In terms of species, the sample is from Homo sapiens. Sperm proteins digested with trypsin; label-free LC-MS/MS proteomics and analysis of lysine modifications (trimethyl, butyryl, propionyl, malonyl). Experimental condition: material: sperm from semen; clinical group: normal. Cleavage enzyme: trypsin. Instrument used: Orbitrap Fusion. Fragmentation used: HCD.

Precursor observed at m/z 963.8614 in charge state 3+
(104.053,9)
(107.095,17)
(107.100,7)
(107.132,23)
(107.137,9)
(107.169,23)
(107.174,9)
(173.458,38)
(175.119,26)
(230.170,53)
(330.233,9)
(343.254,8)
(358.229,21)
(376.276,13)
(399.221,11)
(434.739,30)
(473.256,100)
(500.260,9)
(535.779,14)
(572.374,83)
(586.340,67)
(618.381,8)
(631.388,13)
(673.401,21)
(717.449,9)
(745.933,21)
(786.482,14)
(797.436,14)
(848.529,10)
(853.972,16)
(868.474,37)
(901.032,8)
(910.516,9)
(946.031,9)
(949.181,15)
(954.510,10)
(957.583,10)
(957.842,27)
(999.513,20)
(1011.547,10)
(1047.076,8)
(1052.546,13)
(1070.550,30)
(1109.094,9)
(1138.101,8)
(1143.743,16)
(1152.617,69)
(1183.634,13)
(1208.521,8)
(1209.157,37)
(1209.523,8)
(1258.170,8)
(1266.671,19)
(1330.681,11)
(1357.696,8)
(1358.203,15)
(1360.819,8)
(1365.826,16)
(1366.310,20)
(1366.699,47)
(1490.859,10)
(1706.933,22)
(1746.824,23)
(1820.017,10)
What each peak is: M immonium = 104.053, y(1) = 175.119, intact tag = 230.170, a(1) = 330.233, b(1) = 358.229, b(2) = 473.256, y(8)^2 = 572.374, b(3) = 586.340, y(6) = 673.401, y(11)^2 = 745.933, y(7) = 786.482, b(5) = 797.436, y(13)^2 = 853.972, b(6) = 868.474, y(14)^2 = 910.516, y(15)^2 = 946.031, b(7) = 999.513, y(16)^2 = 1011.547, y(17)^2 = 1047.076, b(15)^2 = 1052.546, b(8) = 1070.550, b(16)^2 = 1109.094, y(8) = 1143.743, y(19)^2 = 1152.617, b(9) = 1183.634, y(20)^2 = 1209.157, b(19)^2 = 1258.170, y(21)^2 = 1266.671, y(11) = 1490.859, y(13) = 1706.933, b(14) = 1746.824, y(14) = 1820.017
Leading candidate: [TMT6plex]-QDLPNAMAISEMTDK[TMT6plex]LGLQSLR (prob. 0.99)
PTMs: a TMT 6/10/11-plex tag on the N-terminus and a TMT 6/10/11-plex tag on K15
Chemical formula: C118[13C]8H215N31[15N]2O39S2
Calculated mass: 2888.5505 Da
Backbone bonds with an ion: 14 of 21
Protein: ADP-ribosylation factor 4 (ARF4, P18085)
Protein positions: 128-149
Organism: Homo sapiens
Precursor neutral mass: 2888.562 Da
Order not fixed by the main ion series: P4-N5, S10-E11, M12-D14, G17-Q19, S20-L21